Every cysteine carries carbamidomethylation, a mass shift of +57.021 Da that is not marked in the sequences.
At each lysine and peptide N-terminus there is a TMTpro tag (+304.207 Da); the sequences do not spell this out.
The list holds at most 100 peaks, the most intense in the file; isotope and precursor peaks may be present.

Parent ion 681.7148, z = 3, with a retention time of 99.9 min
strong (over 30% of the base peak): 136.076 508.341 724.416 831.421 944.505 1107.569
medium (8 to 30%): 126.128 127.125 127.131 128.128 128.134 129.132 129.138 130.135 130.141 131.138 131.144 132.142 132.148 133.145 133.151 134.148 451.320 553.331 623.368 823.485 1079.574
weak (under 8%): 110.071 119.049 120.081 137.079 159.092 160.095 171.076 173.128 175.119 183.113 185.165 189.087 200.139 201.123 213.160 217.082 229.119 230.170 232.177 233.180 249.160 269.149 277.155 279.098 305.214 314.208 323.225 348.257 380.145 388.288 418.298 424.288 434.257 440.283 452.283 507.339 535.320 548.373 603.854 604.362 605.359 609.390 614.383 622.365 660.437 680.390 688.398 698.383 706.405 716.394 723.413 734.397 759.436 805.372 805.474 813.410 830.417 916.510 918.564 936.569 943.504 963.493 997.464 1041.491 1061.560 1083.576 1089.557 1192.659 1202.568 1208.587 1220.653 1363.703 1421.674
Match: FTYDLYLVTN(+0.98)GK
Match probability: 0.99
Share of listed intensity explained: 91%
Observed mass: 2042.123 Da
Residues the ladder does not order: none
Fragment assignments: 451.320 -> y1, 508.341 -> y2, 623.368 -> y3, 724.416 -> y4, 823.485 -> y5, 936.569 -> y6, 452.283 -> b1, 553.331 -> b2, 716.394 -> b3, 831.421 -> b4, 944.505 -> b5, 1107.569 -> b6, 1220.653 -> b7, 605.359 -> y3-H2O, 706.405 -> y4-H2O, 805.474 -> y5-H2O, 918.564 -> y6-H2O, 535.320 -> b2-H2O, 698.383 -> b3-H2O, 813.410 -> b4-H2O, 1089.557 -> b6-H2O, 424.288 -> a1, 688.398 -> a3, 916.510 -> a5, 1079.574 -> a6, 1192.659 -> a7, 173.128 -> int VT-CO, 183.113 -> int VT-H2O, 185.165 -> int LV-CO, 189.087 -> int TN(+0.98)-CO, 201.123 -> int VT, 213.160 -> int LV, 217.082 -> int TN(+0.98), 229.119 -> int DL, 249.160 -> int LY-CO, 277.155 -> int LY, 279.098 -> int YD, 314.208 -> int LVT, 380.145 -> int TYD, 120.081 -> F immonium, 136.076 -> Y immonium, 305.214 -> intact tag, 126.128 -> tag reporter, 127.125 -> tag reporter, 127.131 -> tag reporter, 128.128 -> tag reporter, 128.134 -> tag reporter, 129.132 -> tag reporter, 129.138 -> tag reporter, 130.135 -> tag reporter, 130.141 -> tag reporter, 131.138 -> tag reporter, 131.144 -> tag reporter, 132.142 -> tag reporter, 132.148 -> tag reporter, 133.145 -> tag reporter, 133.151 -> tag reporter, 134.148 -> tag reporter, 137.079 -> Y immonium 13C

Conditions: The sample analysed here came from Rattus norvegicus. The sample: material: hippocampus; time: young adult (8 weeks old at start); tmt mix: ethanol gavage and water gavage rats; fraction: 9. The proteins had been digested by trypsin. These spectra were measured on Q Exactive HF.